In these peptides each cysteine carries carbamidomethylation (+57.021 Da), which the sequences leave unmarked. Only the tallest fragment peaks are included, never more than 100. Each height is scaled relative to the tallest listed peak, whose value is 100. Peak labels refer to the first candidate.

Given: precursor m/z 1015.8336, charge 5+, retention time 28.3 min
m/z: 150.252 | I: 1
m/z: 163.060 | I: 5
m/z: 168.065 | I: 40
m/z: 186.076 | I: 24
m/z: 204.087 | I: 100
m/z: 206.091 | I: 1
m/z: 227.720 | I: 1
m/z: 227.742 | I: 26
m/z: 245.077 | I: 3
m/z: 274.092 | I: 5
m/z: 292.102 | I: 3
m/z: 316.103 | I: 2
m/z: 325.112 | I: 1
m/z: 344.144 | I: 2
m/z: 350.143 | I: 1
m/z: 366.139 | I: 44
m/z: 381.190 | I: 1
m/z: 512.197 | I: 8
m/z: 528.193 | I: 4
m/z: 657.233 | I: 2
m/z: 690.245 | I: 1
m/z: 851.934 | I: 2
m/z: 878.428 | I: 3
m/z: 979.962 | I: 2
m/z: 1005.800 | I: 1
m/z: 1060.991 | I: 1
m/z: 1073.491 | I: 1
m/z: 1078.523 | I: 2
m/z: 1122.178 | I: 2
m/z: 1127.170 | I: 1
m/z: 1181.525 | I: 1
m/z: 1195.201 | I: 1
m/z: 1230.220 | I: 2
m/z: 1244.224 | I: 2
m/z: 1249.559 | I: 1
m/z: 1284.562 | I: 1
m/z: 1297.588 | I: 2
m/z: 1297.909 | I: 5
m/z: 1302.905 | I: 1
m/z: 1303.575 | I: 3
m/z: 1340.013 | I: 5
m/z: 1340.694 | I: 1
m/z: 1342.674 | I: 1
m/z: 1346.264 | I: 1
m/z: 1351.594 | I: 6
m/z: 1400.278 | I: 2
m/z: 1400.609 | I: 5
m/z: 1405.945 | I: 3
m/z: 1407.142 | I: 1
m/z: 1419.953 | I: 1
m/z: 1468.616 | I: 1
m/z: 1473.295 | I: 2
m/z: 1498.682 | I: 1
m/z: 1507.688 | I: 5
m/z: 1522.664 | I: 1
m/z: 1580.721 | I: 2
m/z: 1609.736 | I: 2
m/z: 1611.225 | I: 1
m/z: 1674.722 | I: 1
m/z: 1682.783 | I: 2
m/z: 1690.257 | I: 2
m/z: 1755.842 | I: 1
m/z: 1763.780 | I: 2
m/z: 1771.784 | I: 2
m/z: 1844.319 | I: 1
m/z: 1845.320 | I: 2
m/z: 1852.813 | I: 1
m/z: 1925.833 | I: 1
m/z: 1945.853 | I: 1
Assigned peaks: 168.065 oxonium HexNAc-2H2O | 186.076 oxonium HexNAc-H2O | 204.087 oxonium HexNAc | 245.077 b2 | 274.092 oxonium NeuAc-H2O | 292.102 oxonium NeuAc | 344.144 b3 | 366.139 oxonium HexHexNAc | 512.197 oxonium HexHexNAcFuc | 528.193 oxonium Hex2HexNAc | 657.233 oxonium HexHexNAcNeuAc | 1060.991 y18++ | 1127.170 Y3+++ | 1507.688 Y1++ | 1580.721 Y1+Fuc++ | 1674.722 b14 | 1690.257 Y3++
Peptide matches:
1. EDVVFTCQVEHDSQPAITEN(HexNAc5Hex5Fuc1NeuAc1)HTVR picked at isotope +1 - 90%
Elemental formula: C205H325N41O105S; Calculated monoisotopic mass: 5073.1073 Da; Share of listed intensity explained: 66%; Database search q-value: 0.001; Measured neutral mass: 5074.132 Da (M+1 peak); Stretches of unproven order: E1-D2, V4-T6, C7-Q14, P15-R24

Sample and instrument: Cleaved with trypsin. Ions fragmented via HCD.